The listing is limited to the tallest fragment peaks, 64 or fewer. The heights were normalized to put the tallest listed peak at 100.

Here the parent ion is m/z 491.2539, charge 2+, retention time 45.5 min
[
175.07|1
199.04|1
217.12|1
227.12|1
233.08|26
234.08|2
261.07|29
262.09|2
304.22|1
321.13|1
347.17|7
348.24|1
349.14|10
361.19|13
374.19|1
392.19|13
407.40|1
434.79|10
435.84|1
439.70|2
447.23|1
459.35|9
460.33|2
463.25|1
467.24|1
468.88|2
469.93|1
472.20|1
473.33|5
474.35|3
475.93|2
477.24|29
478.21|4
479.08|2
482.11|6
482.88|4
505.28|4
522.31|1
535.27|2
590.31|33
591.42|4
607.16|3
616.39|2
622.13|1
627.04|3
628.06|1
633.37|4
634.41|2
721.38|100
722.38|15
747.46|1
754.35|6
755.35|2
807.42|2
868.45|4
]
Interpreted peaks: y2 (349.14), y3 (477.24), y4 (590.31), y5 (721.38), y5²⁺ (361.19), y6 (868.45), y6²⁺ (434.79), b2 (261.07), b3 (392.19), b4 (505.28), b5 (633.37), y3-H2O (459.35), a2 (233.08), y3-H2O+i (460.33), y3+i (478.21), y4+i (591.42), b5+i (634.41), y5+i (722.38)
Suggested sequence: LFMLQC(+71.04)R (0.99)
Modified residues: propionamide on C6; Bonds covered: 5 of 6; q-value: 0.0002; Order taken from the database: C6-R7

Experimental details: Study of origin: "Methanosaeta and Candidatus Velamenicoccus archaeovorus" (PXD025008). Sample conditions: run type: fraction series; organism: Methanosaeta and Candidatus Velamenicoccus archaeovorus (enrichment culture); material: cells; medium: methanogenic medium with limonene as carbon source; extract: 10 000 S pellet (10kS cells); fraction: gel slice 04. Proteins were cut into peptides with trypsin. Fragmentation by CID; spectra measured on LTQ Orbitrap Velos. Fragment tolerance: 0.5 m/z.